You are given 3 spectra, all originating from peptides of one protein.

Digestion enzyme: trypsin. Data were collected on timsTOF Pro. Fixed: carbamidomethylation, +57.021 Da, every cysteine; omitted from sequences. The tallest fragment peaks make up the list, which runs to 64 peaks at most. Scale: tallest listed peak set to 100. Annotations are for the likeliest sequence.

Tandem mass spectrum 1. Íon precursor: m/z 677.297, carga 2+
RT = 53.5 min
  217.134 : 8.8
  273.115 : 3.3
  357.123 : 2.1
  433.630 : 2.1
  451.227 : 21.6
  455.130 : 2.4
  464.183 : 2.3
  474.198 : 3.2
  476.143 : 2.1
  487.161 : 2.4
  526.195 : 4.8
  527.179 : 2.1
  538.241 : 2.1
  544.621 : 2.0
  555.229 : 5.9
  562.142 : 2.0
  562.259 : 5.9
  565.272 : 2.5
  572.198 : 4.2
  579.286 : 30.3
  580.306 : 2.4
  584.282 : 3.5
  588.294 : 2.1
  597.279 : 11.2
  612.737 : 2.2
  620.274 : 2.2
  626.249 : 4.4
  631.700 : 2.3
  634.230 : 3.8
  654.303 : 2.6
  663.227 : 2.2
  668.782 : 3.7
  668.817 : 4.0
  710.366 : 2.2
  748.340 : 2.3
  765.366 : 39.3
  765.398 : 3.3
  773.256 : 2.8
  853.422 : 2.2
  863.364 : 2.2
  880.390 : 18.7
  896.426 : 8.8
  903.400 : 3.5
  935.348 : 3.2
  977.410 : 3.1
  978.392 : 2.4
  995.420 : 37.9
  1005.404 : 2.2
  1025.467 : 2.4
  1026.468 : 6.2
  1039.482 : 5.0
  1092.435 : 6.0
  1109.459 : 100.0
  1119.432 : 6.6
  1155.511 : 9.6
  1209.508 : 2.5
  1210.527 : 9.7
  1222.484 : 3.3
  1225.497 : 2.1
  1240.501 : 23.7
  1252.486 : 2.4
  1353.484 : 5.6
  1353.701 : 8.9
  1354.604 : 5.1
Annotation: [(451.227, "y(3) +FER"), (579.286, "y(4) +Q"), (765.366, "y(5) +W"), (880.390, "y(6) +D"), (995.420, "y(7) +D"), (1109.459, "y(8) +N"), (555.229, "y(8)(2+)"), (1240.501, "y(9) +M"), (474.198, "b(4)"), (562.259, "y(4)-NH3"), (748.340, "y(5)-NH3"), (863.364, "y(6)-NH3"), (977.410, "y(7)-H2O"), (978.392, "y(7)-NH3"), (1092.435, "y(8)-NH3"), (1222.484, "y(9)-H2O"), (572.198, "b(5)-NH3"), (217.134, "a(2)"), (668.782, "parent-NH3(2+)"), (476.143, "internal-MNDD")]
Leading candidate: LMNDDWQFER
Match confidence: 99%
Other candidates: none

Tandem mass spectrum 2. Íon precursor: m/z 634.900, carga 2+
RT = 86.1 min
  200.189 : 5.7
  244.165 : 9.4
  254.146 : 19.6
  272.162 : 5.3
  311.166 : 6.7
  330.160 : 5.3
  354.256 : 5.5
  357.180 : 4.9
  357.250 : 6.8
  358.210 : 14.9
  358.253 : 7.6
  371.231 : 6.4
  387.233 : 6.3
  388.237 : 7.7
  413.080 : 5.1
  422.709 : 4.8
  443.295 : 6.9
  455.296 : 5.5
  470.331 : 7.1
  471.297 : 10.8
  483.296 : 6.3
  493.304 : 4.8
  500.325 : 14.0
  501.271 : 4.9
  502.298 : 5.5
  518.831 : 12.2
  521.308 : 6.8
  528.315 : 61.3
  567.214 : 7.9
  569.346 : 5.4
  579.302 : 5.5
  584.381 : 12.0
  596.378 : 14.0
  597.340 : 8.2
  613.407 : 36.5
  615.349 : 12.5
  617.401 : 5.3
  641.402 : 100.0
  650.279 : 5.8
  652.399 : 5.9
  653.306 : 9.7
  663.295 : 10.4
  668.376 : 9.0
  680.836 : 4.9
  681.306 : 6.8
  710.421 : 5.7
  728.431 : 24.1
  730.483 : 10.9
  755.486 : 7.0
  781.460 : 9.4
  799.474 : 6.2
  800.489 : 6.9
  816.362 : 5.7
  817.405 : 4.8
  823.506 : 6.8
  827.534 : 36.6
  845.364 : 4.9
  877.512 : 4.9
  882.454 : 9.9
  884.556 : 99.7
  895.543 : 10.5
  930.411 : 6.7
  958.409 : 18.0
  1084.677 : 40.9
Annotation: [(244.165, "y(2) +PK"), (357.250, "y(3) +I"), (470.331, "y(4) +L"), (617.401, "y(5) +F"), (730.483, "y(6) +L"), (827.534, "y(7) +P"), (884.556, "y(8) +G"), (1084.677, "y(10) +SI"), (272.162, "b(3) +IAS"), (652.399, "b(7)"), (799.474, "b(8) +F"), (569.346, "y(11)-H2O(2+)"), (254.146, "b(3)-H2O"), (521.308, "b(6)-H2O"), (781.460, "b(8)-H2O"), (358.210, "internal-PLF"), (471.297, "internal-PLFL"), (584.381, "internal-PLFLI")]
Leading candidate: IASIGPLFLIPK
Match confidence: 99%
Other candidates: none

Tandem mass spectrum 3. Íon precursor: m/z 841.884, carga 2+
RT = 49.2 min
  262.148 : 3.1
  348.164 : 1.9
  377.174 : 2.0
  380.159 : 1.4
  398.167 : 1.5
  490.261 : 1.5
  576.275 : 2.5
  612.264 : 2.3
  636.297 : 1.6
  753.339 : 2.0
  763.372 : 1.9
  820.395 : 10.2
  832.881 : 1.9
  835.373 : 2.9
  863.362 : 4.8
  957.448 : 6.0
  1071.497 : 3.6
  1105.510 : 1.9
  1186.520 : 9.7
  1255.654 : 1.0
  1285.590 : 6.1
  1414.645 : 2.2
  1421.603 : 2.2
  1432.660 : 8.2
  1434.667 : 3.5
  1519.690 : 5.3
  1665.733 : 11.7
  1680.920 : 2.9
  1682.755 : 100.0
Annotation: [(262.148, "y(2) +SR"), (377.174, "y(3) +D"), (490.261, "y(4) +L"), (763.372, "y(6) +CL"), (820.395, "y(7) +G"), (957.448, "y(8) +H"), (1071.497, "y(9) +N"), (1186.520, "y(10) +D"), (1285.590, "y(11) +V"), (1432.660, "y(12) +F"), (1519.690, "y(13) +S"), (398.167, "b(3) +YSF"), (612.264, "b(5) +VD"), (863.362, "b(7) +NH"), (1421.603, "b(12)"), (1414.645, "y(12)-H2O"), (380.159, "b(3)-H2O"), (835.373, "a(7)"), (832.881, "parent-H2O(2+)"), (1682.755, "parent")]
Leading candidate: YSFVDNHGCLLDSR
Match confidence: 99%
Other candidates: none

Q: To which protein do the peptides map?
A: Zona pellucida glycoprotein 3b (zp3b, A0A8C1PK79, Cyprinus carpio).

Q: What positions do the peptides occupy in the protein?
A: LMNDDWQFER (285-294), YSFVDNHGCLLDSR (341-354), IASIGPLFLIPK (507-518).

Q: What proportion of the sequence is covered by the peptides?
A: That is 36 of 595 residues, so 6%.